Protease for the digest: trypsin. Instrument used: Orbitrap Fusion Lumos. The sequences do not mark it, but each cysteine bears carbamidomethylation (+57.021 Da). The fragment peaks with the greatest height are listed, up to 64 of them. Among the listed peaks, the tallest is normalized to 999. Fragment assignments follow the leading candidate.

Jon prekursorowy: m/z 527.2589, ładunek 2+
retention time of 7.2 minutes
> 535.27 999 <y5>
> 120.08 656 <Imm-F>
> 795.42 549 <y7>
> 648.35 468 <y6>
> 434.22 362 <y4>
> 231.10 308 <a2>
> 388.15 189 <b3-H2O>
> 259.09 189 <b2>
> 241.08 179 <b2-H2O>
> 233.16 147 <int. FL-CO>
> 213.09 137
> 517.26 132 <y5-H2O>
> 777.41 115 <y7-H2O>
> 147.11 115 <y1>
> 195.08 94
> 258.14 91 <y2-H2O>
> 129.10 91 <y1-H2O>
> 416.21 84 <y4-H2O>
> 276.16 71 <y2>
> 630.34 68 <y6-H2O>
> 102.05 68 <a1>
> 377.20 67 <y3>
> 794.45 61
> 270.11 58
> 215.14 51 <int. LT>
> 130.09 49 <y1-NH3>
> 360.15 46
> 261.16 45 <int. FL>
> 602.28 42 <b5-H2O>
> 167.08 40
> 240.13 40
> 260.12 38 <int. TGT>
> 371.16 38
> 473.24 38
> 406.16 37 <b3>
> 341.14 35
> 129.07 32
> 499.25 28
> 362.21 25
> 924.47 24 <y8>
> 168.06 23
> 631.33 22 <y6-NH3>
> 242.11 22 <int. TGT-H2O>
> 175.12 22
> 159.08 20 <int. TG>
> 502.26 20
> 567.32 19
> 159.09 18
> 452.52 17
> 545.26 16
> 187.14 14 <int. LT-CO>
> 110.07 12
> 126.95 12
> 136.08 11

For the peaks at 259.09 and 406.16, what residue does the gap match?
The difference is 147.07, which corresponds to phenylalanine (F), residue mass 147.07.

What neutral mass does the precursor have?
In daltons, 1052.503, from (m/z − 1.00728) × 2.

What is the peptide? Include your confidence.
EEFLTGTEK
ID confidence: confident, 99%

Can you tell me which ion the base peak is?
The ion observed at m/z 535.27 is y5. It represents the last 5 residues (TGTEK), charge 1+.